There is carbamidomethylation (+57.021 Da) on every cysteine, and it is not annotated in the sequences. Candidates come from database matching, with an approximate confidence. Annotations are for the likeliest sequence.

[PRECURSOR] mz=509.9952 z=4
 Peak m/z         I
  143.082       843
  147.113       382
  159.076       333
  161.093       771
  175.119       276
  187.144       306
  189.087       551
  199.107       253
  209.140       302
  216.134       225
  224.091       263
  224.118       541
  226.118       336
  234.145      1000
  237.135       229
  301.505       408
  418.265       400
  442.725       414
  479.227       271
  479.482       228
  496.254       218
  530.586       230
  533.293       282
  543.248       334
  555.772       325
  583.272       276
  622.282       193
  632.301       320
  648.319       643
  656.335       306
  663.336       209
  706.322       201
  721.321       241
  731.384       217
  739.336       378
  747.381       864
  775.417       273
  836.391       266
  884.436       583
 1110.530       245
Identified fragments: 147.11 = y(1), 234.15 = y(2), 418.27 = y(4), 533.29 = y(5), 648.32 = y(6), 747.38 = y(7), 884.44 = y(8), 442.73 = y(8)^2, 1110.53 = y(10), 555.77 = y(10)^2, 530.59 = y(14)^3, 583.27 = y(16)^3, 189.09 = b(2), 216.13 = y(2)-18, 161.09 = a(2), 159.08 = internal-TG, 209.14 = internal-HV-28, 237.14 = internal-HV
Putative IDs:
- STTGTHVENPEHVDDALSK	high
Chemical formula: C84H133N25O34
Calculated monoisotopic mass: 2035.9447 Da
Precursor error: +3.4 ppm
Intensity explained: 54%
Bond coverage: 11 of 18
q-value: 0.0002
Neutral mass: 2035.952 Da
Residues whose order the peaks leave open: S1-T2, G4-T5, H6-N9, P10-E11, A16-L17

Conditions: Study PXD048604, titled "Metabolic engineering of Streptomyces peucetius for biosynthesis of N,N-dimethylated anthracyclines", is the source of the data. The specimen is from Streptomyces peucetius subsp. caesius. The protease here was trypsin. Fragment spectra were generated by HCD and measured on Q Exactive HF.